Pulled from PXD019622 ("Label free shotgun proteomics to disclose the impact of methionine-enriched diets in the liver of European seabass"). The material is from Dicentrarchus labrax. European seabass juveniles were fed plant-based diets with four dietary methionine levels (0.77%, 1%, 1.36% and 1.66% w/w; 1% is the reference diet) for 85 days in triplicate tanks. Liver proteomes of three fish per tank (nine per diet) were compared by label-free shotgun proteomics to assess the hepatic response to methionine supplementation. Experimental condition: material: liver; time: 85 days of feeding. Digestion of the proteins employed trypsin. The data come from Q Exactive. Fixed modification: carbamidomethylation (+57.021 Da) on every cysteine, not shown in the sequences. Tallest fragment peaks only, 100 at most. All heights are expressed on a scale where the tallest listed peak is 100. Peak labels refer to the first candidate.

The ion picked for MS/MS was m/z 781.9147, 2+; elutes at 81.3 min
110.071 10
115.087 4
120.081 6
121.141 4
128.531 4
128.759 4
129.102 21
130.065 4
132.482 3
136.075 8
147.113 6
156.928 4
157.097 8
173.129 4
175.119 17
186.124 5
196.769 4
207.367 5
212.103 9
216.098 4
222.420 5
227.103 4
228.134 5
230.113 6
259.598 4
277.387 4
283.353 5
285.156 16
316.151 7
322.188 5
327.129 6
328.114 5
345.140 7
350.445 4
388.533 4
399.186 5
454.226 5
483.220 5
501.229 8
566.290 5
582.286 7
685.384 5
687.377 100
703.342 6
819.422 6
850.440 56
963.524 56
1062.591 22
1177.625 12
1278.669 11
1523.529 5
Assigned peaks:
| m/z | ion |
|---|---|
| 687.377 | y(6) |
| 850.440 | y(7) |
| 963.524 | y(8) |
| 1062.591 | y(9) |
| 129.102 | a(2) |
| 175.119 | y(1) |
| 285.156 | b(3) |
| 1177.625 | y(10) |
| 1278.669 | y(11) |
| 212.103 | internal QT-H2O |
| 157.097 | b(2) |
| 136.075 | imm Y |
| 501.229 | b(5) |
| 345.140 | internal QTD |
| 316.151 | internal TDV |
| 582.286 | b(6)-H2O |
| 327.129 | internal QTD-H2O |
| 230.113 | internal QT |
| 483.220 | b(5)-H2O |
| 228.134 | internal VQ |
| 216.098 | internal NT |
Call: GVQTDVLYPSLNTR (0.99)
Modifications: none
Calculated mass: 1561.8100 Da
Share of listed intensity explained: 73%
Backbone bonds with an ion: 8 of 13
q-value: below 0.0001
Source protein: Alpha-1,3/1,6-mannosyltransferase ALG2 (alg2, A0A8C4E7Q5)
Order not shown by the fragments: G1-V2, P9-T13